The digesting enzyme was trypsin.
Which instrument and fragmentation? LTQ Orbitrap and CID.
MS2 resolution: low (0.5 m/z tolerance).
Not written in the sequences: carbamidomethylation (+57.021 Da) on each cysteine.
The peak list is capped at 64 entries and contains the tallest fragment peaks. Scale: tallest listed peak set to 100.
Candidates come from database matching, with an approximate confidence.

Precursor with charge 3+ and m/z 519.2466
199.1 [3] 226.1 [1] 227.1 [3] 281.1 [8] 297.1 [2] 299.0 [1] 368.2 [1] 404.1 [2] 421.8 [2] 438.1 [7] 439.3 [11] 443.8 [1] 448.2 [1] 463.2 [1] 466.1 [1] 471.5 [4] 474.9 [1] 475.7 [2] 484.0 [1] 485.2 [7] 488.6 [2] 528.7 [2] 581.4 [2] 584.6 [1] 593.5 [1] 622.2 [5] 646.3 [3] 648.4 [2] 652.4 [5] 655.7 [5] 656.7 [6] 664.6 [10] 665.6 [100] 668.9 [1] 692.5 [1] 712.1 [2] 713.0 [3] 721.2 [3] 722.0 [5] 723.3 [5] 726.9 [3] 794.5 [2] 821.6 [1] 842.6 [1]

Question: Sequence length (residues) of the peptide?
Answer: The peptide has 15 residues.

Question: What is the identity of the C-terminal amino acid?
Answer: R, arginine.

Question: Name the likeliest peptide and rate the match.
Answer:
  LLSGEDVGHDEGATR (prob. 0.90)

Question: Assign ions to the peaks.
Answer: 421.8 -> y8++ | 471.5 -> y9++ | 665.6 -> y13++ | 722.0 -> y14++ | 227.1 -> b2 | 713.0 -> y14-H2O++ | 199.1 -> a2

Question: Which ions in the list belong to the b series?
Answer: b2.

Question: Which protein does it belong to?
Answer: Spectrin beta chain (SPTB, F1MKE9), residues 765 to 779.

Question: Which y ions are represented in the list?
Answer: y8, y9, y13 and y14.

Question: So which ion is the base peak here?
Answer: m/z 665.6 = y13++; the last 13 residues (SGEDVGHDEGATR), charge 2+.